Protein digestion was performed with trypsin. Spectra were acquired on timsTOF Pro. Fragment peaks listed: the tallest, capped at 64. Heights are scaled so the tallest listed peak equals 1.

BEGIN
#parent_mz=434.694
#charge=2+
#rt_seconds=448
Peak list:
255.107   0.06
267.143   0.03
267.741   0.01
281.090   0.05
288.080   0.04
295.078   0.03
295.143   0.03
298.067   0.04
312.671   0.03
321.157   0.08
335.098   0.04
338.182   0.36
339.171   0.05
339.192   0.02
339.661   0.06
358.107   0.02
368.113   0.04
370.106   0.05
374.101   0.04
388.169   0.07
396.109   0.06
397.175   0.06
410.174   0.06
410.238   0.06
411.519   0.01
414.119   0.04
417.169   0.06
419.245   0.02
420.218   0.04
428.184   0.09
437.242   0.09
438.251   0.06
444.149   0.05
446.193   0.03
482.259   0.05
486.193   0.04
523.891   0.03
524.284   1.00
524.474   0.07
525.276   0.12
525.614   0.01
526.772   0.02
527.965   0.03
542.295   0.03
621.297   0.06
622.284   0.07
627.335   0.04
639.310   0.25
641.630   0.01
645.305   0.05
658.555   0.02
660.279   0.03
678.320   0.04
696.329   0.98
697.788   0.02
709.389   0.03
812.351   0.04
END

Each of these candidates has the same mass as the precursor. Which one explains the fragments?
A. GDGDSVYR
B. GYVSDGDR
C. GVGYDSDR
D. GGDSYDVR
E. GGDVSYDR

Candidate A, GDGDSVYR. b and y ions that find a matching peak: 4 for A, 0 for B, 0 for C, 1 for D and 1 for E.

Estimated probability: 0.99
Annotation:
338.182  y2 +YR
524.284  y4 +SV
639.310  y5 +D
696.329  y6 +G
321.157  y2-NH3
420.218  y3-NH3
621.297  y5-H2O
622.284  y5-NH3
678.320  y6-H2O
339.661  y6-H2O 2+
397.175  y7-H2O 2+
414.119  b5-H2O
288.080  internal DGD